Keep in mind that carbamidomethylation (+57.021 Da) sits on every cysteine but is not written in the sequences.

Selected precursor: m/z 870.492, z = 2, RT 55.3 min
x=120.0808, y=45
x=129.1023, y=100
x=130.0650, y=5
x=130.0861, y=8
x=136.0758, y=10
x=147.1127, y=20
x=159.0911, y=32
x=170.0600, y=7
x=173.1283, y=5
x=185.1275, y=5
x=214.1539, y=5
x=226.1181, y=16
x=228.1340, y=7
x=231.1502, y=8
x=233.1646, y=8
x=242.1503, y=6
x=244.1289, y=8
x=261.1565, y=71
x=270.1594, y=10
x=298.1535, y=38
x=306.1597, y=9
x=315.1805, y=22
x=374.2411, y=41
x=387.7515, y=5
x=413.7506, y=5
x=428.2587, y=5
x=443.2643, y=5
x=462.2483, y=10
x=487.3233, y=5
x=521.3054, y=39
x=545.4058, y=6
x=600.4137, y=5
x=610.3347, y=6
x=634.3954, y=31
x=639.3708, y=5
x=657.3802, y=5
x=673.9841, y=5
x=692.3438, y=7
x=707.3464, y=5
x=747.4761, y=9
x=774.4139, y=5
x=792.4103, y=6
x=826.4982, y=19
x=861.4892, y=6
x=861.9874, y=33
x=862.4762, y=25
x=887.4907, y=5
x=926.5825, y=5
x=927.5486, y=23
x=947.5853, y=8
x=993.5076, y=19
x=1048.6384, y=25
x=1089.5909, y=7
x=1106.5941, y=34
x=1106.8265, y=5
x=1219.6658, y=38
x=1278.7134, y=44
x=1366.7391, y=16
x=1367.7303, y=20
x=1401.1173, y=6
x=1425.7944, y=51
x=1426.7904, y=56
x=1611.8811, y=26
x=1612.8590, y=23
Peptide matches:
  KWFTETSIILFLNK (99%)
PTMs: none
Formula: C85H130N18O21
Calculated monoisotopic mass: 1738.9658 Da
Share of listed intensity explained: 74%
Protein: Guanine nucleotide-binding protein G(i) subunit alpha-3 (GNAI3, P08754)
Location: 257-270
Species: Homo sapiens
Measured neutral mass: 1738.969 Da
Stretches of unproven order: T4-E5, S7-I8
Identified fragments: {"120.0808": "immonium F", "129.1023": "y1-H2O", "130.0861": "y1-NH3", "147.1127": "y1", "159.0911": "immonium W", "228.1340": "int LN", "244.1289": "y2-NH3", "261.1565": "y2", "298.1535": "b2-NH3", "315.1805": "b2", "374.2411": "y3", "462.2483": "b3", "521.3054": "y4", "610.3347": "b10^2", "634.3954": "y5", "692.3438": "b5", "747.4761": "y6", "861.4892": "p-H2O^2", "861.9874": "p-NH3^2", "947.5853": "y8", "993.5076": "b8", "1048.6384": "y9", "1106.5941": "b9", "1219.6658": "b10", "1278.7134": "y11", "1366.7391": "b11", "1425.7944": "y12", "1426.7904": "y12+i", "1611.8811": "y13"}

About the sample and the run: Origin (species): Homo sapiens. Fragmentation technique: HCD.